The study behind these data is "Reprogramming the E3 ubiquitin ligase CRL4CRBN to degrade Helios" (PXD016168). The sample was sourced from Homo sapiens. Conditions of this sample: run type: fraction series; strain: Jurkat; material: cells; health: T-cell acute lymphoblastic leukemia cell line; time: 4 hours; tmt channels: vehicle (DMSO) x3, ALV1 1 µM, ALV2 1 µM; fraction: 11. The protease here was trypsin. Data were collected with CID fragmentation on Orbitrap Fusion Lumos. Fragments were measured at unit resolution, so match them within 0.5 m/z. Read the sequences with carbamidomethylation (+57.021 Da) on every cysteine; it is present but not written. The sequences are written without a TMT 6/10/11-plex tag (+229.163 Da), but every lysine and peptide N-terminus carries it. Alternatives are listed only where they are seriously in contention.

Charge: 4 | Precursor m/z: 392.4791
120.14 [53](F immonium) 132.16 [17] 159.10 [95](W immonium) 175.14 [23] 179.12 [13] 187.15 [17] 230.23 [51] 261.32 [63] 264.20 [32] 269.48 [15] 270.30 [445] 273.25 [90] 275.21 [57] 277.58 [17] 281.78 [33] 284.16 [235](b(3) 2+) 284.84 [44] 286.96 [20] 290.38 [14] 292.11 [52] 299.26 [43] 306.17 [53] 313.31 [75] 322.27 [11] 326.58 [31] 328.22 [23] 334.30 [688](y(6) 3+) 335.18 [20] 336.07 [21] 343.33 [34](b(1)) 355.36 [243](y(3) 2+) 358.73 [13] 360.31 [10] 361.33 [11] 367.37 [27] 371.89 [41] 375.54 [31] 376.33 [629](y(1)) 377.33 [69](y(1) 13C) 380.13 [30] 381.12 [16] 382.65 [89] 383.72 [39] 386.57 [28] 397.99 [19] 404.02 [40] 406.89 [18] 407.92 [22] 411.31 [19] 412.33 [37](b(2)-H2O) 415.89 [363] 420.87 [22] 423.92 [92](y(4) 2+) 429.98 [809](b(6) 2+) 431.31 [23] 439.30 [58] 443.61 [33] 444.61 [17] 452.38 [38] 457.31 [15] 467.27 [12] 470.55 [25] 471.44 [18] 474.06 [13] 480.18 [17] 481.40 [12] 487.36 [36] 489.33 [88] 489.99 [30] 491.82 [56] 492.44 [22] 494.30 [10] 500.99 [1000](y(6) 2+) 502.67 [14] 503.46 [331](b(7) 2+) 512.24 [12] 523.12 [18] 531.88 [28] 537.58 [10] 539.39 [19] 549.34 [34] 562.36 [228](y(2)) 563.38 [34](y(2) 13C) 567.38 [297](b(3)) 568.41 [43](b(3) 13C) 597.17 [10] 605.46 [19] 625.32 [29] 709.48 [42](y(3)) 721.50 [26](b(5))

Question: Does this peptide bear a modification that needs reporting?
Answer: No, none.

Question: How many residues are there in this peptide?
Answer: 9 residues in total.

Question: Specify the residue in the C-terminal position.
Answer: K, lysine.

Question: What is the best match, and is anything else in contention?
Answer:
1) LSHPGHFWK	very strong